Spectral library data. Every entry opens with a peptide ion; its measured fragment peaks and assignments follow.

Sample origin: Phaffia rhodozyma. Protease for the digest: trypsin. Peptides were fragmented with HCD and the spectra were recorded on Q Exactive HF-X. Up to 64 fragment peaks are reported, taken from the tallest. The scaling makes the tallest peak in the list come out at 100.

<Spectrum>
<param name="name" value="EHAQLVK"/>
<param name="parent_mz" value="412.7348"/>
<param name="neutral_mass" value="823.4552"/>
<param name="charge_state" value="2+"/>
<masses>110.0715 115.0504 118.0864 120.0809 129.1023 130.0863 136.0756 141.1022 147.1127 156.0769 159.0763 166.0611 173.1284 175.1190 183.1128 187.1440 200.1028 201.1233 221.1031 225.0981 229.1182 232.1403 239.1140 246.1810 249.0980 250.0819 255.1448 267.1085 290.1538 300.1305 311.1708 313.1865 320.1347 334.1796 337.1614 338.1453 346.1831 348.2131 356.6716 358.1601 359.2652 368.1946 369.1993 374.1841 374.5177 385.2190 393.1907 393.5251 395.2019 403.7296 434.1977 448.1935 466.2038 468.2699 558.3604 560.7720 561.2772 570.2990 579.2890 597.3094 619.3159 649.2883 712.3364 812.3519</masses>
<heights>89.3 25.6 12.9 11.3 100.0 61.0 32.7 12.5 93.8 13.1 14.7 14.8 47.5 31.1 18.3 32.9 20.6 29.0 49.6 40.9 28.7 22.4 14.5 29.2 83.3 12.9 22.7 45.9 17.6 19.5 17.9 28.2 21.9 20.2 17.3 14.3 17.6 47.0 18.8 12.1 17.7 11.1 42.5 25.8 12.4 29.5 14.4 11.9 26.4 52.1 11.3 75.4 27.7 25.2 65.9 11.0 42.2 18.0 30.2 47.1 11.5 20.4 63.8 29.1</heights>
<ann>"imm H" "" "" "" "y1-18" "y1-17" "" "" "y1" "" "" "" "" "" "" "" "AQ internal" "" "" "" "" "" "a2" "y2" "b2-18" "" "" "b2" "" "" "" "AQL internal" "b3-18" "" "HAQ internal" "b3" "" "y6^2" "" "" "y3" "" "" "" "" "" "" "" "" "prec-18^2" "" "b4-18" "b4" "" "y5" "" "b5-18" "" "b5" "" "" "" "" ""</ann>
</Spectrum>
How sure: almost certain, 99%

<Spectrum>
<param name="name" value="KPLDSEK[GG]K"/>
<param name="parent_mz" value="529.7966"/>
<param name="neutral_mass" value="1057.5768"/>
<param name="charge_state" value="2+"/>
<masses>119.4097 129.1023 131.2725 144.5842 147.1125 160.0941 175.1192 178.2409 178.8228 183.1492 200.0496 200.4632 216.9049 225.5422 226.1542 244.1654 256.6519 256.7032 256.8066 256.9239 256.9760 285.1549 294.6552 302.2979 315.2021 341.7899 341.9269 389.2502 400.9581 401.0832 401.1266 401.3863 401.6874 402.2230 402.2513 431.1976 433.0826 465.7488 477.3148 478.4725 501.2870 513.2754 520.7904 521.2851 578.9241 579.1810 605.3237 712.9289 713.0297 713.1002 713.5654 713.8132 720.3508 833.4328 901.9316 902.2606 902.3558 903.0306 904.1486 904.2482 904.4931 905.2819 912.4767 930.4873</masses>
<heights>17.7 72.9 16.5 16.5 16.7 17.2 32.4 18.5 16.3 27.6 16.3 17.1 53.0 19.3 18.1 66.3 18.7 18.4 19.2 19.5 17.6 19.9 17.6 16.7 25.0 18.9 18.7 34.3 20.5 16.9 18.0 19.0 17.1 17.8 17.2 20.0 20.0 58.4 16.3 19.5 16.9 21.2 29.8 44.0 16.3 23.1 31.7 18.3 23.5 18.0 17.3 16.6 27.4 28.3 18.8 18.4 16.7 22.6 16.4 16.5 19.3 20.1 18.3 100.0</heights>
<ann>"" "y1-18" "" "" "y1" "" "" "" "" "" "" "" "" "" "b2" "" "" "" "" "" "" "" "y4-17^2" "" "" "" "" "y2" "" "" "" "" "" "" "" "" "" "y7^2" "" "" "" "" "prec-18^2" "prec-17^2" "" "" "y4" "" "" "" "" "" "y5" "y6" "" "" "" "" "" "" "" "" "b7" "y7"</ann>
</Spectrum>
How sure: almost certain, 98%

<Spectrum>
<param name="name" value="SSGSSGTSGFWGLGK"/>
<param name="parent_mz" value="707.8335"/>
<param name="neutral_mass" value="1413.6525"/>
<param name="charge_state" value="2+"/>
<masses>120.0810 129.0659 129.1021 136.0756 145.0607 145.0972 146.0922 147.0762 147.1129 157.0604 159.0914 171.1125 173.0918 173.1286 175.0714 175.1189 184.0724 187.1436 199.1071 201.1234 204.1344 214.0820 218.1495 234.1446 237.1232 239.1136 240.0976 257.1238 265.1180 290.1127 301.1507 317.2174 374.2401 389.1807 427.2186 429.2083 502.0584 525.3098 532.3173 551.7920 553.3192 560.3181 611.8550 612.3569 622.8212 764.4086 802.3840 818.4226 851.4366 854.5316 855.5366 856.5400 933.4474 952.4841 966.5728 967.5668 985.5999 1009.5089 1046.5334 1096.5348 1102.5687 1113.6536 1147.5800 1151.5432</masses>
<heights>26.1 16.2 36.7 26.6 14.9 37.8 13.7 15.3 29.1 13.3 13.8 20.4 32.7 12.9 22.9 20.9 13.3 13.4 22.0 25.3 39.0 33.7 21.6 14.3 57.9 14.6 32.2 47.0 23.5 17.0 28.2 15.0 34.2 13.7 14.7 15.3 17.1 18.2 22.7 17.8 19.9 27.4 13.1 43.8 47.2 24.0 34.1 14.5 25.4 20.0 73.4 100.0 16.8 13.7 15.3 18.8 19.9 29.9 19.7 20.1 14.8 16.9 12.8 17.9</heights>
<ann>"imm F" "" "y1-18" "" "" "" "" "a2" "y1" "b2-18" "imm W" "" "" "" "b2" "" "" "" "" "" "y2" "b3-18" "" "" "" "" "" "" "" "" "" "y3" "y4" "" "" "" "" "" "" "" "" "y5" "" "" "" "y7" "" "" "y8" "" "" "" "" "y9" "" "" "" "y10" "" "y11" "" "" "" ""</ann>
</Spectrum>
How sure: almost certain, 99%